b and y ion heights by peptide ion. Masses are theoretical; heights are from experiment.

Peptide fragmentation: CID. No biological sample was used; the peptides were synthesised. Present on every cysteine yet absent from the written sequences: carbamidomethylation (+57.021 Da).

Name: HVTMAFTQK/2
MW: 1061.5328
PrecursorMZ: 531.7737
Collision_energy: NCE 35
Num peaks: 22
235.115 1 b4 2+
237.135 35 b2
262.147 1 y4 2+
270.634 1 b5 2+
275.171 1 y2
338.182 2 b3
344.168 1 b6 2+
363.186 1 y6 2+
376.219 3 y3
394.692 1 b7 2+
458.721 1 b8 2+
463.244 1 y8 2+
469.223 2 b4
523.287 38 y4
540.260 3 b5
594.325 4 y5
687.328 5 b6
725.365 8 y6
788.376 2 b7
826.413 100 y7
916.435 4 b8
925.481 14 y8

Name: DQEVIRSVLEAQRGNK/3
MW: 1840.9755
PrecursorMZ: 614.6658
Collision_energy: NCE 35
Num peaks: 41
244.093 12 b2
261.156 1 y2
301.672 1 y5 2+
318.177 2 y3
337.191 10 y6 2+
371.198 3 b6 2+
373.135 8 b3
401.712 4 y7 2+
414.714 3 b7 2+
458.254 11 y8 2+
464.248 1 b8 2+
472.204 4 b4
474.278 4 y4
507.788 2 y9 2+
520.790 3 b9 2+
551.304 3 y10 2+
585.288 9 b5
585.312 9 b10 2+
602.337 17 y5
620.830 2 b11 2+
629.355 5 y11 2+
673.374 20 y6
685.897 19 y12 2+
735.431 53 y13 2+
741.389 6 b6
762.910 7 b13 2+
791.421 32 b14 2+
799.952 100 y14 2+
802.417 26 y7
828.421 7 b7
848.442 34 b15 2+
915.501 17 y8
927.489 14 b8
1014.569 1 y9
1040.573 4 b9
1101.601 2 y10
1169.616 4 b10
1240.653 1 b11
1257.702 1 y11
1368.712 1 b12
1524.813 1 b13

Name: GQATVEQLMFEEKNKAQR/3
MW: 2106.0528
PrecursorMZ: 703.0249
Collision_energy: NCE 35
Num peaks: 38
257.124 4 b3
303.178 1 y2
308.680 1 y5 2+
358.172 2 b4
372.727 1 y6 2+
374.215 1 y3
437.249 2 y7 2+
457.241 2 b5
501.770 1 y8 2+
502.310 1 y4
575.304 3 y9 2+
586.283 1 b6
616.353 2 y5
697.366 1 y11 2+
714.342 1 b7
744.448 1 y6
746.361 1 b13 2+
761.396 14 y12 2+
803.383 1 b14 2+
825.917 37 y13 2+
867.430 1 b15 2+
873.490 1 y7
875.451 23 y14 2+
925.975 100 y15 2+
958.466 1 b9
961.494 89 y16 2+
966.978 1 b17 2+
1002.533 1 y8
1025.523 1 y17 2+
1105.535 1 b10
1149.601 1 y9
1234.577 1 b11
1280.642 1 y10
1363.620 1 b12
1393.726 1 y11
1491.715 1 b13
1605.758 1 b14
1749.895 1 y14

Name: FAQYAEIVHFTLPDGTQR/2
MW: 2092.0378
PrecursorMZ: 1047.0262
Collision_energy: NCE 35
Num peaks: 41
303.178 1 y2
347.171 3 b3
404.225 1 y3
461.247 60 y4
510.235 2 b4
517.767 1 y9 2+
530.267 1 b9 2+
576.274 4 y5
581.272 5 b5
586.296 3 y10 2+
654.325 1 b11 2+
673.326 71 y6
692.373 3 y12 2+
710.314 10 b6
756.894 1 y13 2+
759.393 1 b13 2+
786.410 24 y7
792.412 5 y14 2+
823.398 15 b7
845.417 1 b15 2+
887.458 49 y8
922.467 15 b8
937.973 7 y16 2+
973.492 4 y17 2+
1034.526 51 y9
1059.526 19 b9
1171.585 100 y10
1206.594 33 b10
1270.654 52 y11
1307.642 18 b11
1383.738 17 y12
1420.726 26 b12
1512.781 12 y13
1517.779 1 b13
1583.818 7 y14
1632.806 26 b14
1689.827 1 b15
1746.881 3 y15
1790.875 1 b16
1874.940 1 y16
1918.933 2 b17

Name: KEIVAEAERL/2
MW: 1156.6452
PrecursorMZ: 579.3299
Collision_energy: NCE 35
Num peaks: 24
258.145 17 b2
271.171 2 b5 2+
288.203 8 y2
309.166 1 y5 2+
344.685 1 y6 2+
371.211 18 b7 2+
371.229 18 b3
394.219 1 y7 2+
417.246 8 y3
435.732 1 b8 2+
450.761 1 y8 2+
470.297 24 b4
488.283 33 y4
513.783 24 b9 2+
541.334 14 b5
617.325 38 y5
670.377 11 b6
688.362 100 y6
741.414 4 b7
787.431 79 y7
870.457 6 b8
900.515 77 y8
1026.558 1 b9
1029.557 71 y9

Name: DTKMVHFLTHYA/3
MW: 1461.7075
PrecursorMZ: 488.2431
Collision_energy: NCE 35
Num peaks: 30
173.092 2 b3 2+
217.082 8 b2
238.612 1 b4 2+
246.116 6 y4 2+
253.118 32 y2
288.147 5 b5 2+
345.177 3 b3
356.676 58 b6 2+
376.192 15 y6 2+
390.177 8 y3
430.210 40 b7 2+
476.217 31 b4
491.225 4 y4
494.256 2 y8 2+
537.276 3 b9 2+
559.776 35 y9 2+
575.286 16 b5
604.309 33 y5
605.805 100 b10 2+
623.824 41 y10 2+
674.348 11 y11 2+
687.337 16 b11 2+
712.345 27 b6
751.377 39 y6
859.413 1 b7
888.436 5 y7
972.497 2 b8
987.505 1 y8
1073.545 2 b9
1118.545 1 y9